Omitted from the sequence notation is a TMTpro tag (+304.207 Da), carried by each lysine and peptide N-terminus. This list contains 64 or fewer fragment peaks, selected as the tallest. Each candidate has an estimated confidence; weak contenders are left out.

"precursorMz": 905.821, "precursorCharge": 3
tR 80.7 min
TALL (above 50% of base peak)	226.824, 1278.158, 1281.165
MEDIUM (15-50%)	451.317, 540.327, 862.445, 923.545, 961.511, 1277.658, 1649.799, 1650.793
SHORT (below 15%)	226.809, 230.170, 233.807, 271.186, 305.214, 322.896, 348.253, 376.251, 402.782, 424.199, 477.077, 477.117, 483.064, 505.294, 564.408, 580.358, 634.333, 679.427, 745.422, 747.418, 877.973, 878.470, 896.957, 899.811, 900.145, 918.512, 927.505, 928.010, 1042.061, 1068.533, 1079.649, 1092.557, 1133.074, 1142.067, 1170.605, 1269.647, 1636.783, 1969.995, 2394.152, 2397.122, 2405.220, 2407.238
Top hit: AEEIDVMSLSAADRPFVEK (prob. 0.99)
Mods: only the fixed ones | Monoisotopic mass: 2714.4446 Da | Share of listed intensity explained: 37% | Cleavages seen: 12 of 18 | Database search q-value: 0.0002 | Residues whose order the peaks leave open: S8-D13, P15-F16
Peak annotations: 305.214 tag ion, 348.253 a1, 376.251 b1, 451.317 y1, 505.294 b2, 540.327 y6++, 580.358 y2, 634.333 b3, 679.427 y3, 747.418 b4, 862.445 b5, 877.973 y13++, 878.470 y13++ isotope, 896.957 b14++, 899.811 p-H2O+++, 900.145 p-NH3+++, 918.512 y14-H2O++, 923.545 y5, 927.505 y14++, 928.010 y14++ isotope, 961.511 b6, 1068.533 b17++, 1079.649 y6, 1092.557 b7, 1133.074 b18++, 1170.605 y18++, 1636.783 b13

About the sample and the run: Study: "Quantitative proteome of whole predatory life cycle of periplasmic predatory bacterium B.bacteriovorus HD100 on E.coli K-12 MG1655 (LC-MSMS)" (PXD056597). Biological source: Bdellovibrio bacteriovorus HD100. Sample details: strain: HD100 and K-12 MG1655; material: cell pellet; genotype: wild type; medium: Ca/HEPES buffer. Proteins were subjected to digestion with trypsin. MS instrument: Orbitrap Fusion Lumos.